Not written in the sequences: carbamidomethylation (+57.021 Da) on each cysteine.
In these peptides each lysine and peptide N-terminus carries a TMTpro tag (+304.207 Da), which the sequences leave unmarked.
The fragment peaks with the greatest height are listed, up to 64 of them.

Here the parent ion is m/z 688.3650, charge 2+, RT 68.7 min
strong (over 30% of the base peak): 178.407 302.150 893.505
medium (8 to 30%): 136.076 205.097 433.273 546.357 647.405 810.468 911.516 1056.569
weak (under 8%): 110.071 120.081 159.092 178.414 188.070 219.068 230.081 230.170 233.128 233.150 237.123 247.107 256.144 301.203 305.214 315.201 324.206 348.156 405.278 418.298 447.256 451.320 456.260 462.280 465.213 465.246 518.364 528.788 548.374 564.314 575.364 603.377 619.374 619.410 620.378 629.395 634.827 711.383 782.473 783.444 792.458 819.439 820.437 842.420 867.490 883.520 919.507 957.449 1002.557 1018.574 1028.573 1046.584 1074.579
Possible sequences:
1. QLTYTYPW 99%
Modifications: only the fixed ones | Monoisotopic mass: 1374.7144 Da | Precursor mass error: +0.7 ppm | Bond coverage: 7 of 7 | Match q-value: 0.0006 | Taxon: Homo sapiens | Measured neutral mass: 1374.715 Da | Termini: one end was not made by the enzyme | Residues the ladder does not order: none
Annotation: Imm-Y (136.076); Imm-W (159.092); y(1) (205.097); y(2) (302.150); cleaved tag (305.214); a(1) (405.278); b(1) (433.273); y(3) (465.213); a(2) (518.364); b(2) (546.357); a(3) (619.410); b(3)-H2O (629.395); b(3) (647.405); a(4) (782.473); b(4)-H2O (792.458); b(4) (810.468); a(5) (883.520); b(5)-H2O (893.505); b(5) (911.516); a(6) (1046.584); b(6)-H2O (1056.569); b(6) (1074.579)

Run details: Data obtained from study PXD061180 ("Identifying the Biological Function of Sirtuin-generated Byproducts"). Sample species: Homo sapiens. The sample: strain: HCT116; material: cell lysate; extract: soluble fraction after 48-58 °C heat gradient; multiplexed treatments: water control, O-acetyl-ADP-ribose, ADP-ribose, nicotinamide, NAD, AMP (1 mM each). The digestion used trypsin. Precursors were fragmented using HCD; instrument: Orbitrap Fusion Lumos.